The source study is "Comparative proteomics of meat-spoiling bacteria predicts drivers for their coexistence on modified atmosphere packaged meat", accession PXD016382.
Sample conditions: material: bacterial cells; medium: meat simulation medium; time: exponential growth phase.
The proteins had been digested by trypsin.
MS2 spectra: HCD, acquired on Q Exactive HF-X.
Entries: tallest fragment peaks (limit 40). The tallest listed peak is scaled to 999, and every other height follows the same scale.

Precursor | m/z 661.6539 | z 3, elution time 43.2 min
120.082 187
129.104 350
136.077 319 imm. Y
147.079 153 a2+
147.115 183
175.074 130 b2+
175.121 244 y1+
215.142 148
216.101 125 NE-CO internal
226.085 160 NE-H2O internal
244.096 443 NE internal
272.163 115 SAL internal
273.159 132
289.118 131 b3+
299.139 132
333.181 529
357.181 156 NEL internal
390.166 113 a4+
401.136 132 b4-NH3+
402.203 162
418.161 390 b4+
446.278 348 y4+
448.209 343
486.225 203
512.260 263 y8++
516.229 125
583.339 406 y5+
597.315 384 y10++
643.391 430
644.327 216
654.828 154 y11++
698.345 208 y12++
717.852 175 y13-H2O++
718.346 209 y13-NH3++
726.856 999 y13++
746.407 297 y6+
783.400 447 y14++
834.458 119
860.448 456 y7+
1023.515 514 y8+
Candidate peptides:
* SSNELGSDGLYNYHSALR (confidence 99%)
Molecular formula: C84H127N25O31
Calculated mass: 1981.9130 Da
Explained intensity: 70%
Backbone bonds with an ion: 13 of 17
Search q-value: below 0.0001
Measured neutral mass: 1981.940 Da